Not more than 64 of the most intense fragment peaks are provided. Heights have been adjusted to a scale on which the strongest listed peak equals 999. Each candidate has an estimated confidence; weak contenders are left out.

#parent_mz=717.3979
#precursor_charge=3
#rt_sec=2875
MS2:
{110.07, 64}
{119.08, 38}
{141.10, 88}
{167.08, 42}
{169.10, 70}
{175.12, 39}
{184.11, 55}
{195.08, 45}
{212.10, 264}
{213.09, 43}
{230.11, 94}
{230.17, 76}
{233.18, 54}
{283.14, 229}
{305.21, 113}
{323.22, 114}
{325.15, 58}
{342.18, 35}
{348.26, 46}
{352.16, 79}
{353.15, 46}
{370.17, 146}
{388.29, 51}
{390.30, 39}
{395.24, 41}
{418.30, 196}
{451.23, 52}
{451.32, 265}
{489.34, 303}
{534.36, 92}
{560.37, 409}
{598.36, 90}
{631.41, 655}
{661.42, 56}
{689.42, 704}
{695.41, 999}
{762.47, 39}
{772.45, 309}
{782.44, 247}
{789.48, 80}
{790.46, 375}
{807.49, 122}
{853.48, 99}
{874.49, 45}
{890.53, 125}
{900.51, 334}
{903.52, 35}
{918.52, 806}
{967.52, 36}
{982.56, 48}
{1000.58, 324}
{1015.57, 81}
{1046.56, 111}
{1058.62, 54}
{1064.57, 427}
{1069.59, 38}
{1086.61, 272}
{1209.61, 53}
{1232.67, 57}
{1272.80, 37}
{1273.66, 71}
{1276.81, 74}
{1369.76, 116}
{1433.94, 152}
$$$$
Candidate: (tmtpro)-LAAETQPAPNASPM(ox)K(tmtpro) (almost certain)
Chemical formula: C81[13C]14H158N20[15N]4O29S
Mass error: +0.9 ppm
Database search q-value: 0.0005
Measured neutral mass: 2149.172 Da
Residues whose order the peaks leave open: none
Fragment matches:
int(PA-CO) 141.10
int(PA) 169.10
int(PN-CO) 184.11
int(PN) 212.10
int(TQ) 230.11
int(APN) 283.14
tag ion 305.21
int(PNAS) 370.17
a1 390.30
b1 418.30
int(PAPNA) 451.23
y1 451.32
b2 489.34
y2-CH4SO 534.36
b3 560.37
y2 598.36
y3-CH4SO 631.41
a4 661.42
b4 689.42
y3 695.41
a5 762.47
b5-H2O 772.45
y4 782.44
y5-CH4SO 789.48
b5 790.46
y5 853.48
a6 890.53
b6-H2O 900.51
y6-CH4SO 903.52
b6 918.52
y6 967.52
y7-CH4SO 1000.58
b7 1015.57
y7-H2O 1046.56
a8 1058.62
y7 1064.57
b8-NH3 1069.59
b8 1086.61
y9 1232.67

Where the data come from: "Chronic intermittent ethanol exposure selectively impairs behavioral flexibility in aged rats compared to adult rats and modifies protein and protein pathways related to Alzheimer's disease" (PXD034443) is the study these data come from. Sample: Rattus norvegicus. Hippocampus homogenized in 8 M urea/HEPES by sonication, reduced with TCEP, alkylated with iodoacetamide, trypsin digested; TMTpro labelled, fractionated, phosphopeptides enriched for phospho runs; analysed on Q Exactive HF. Experimental condition: material: hippocampus; time: aged (70 weeks old at start); tmt mix: ethanol gavage and water gavage rats; fraction: 2. Enzyme: trypsin. Data acquired on Q Exactive HF.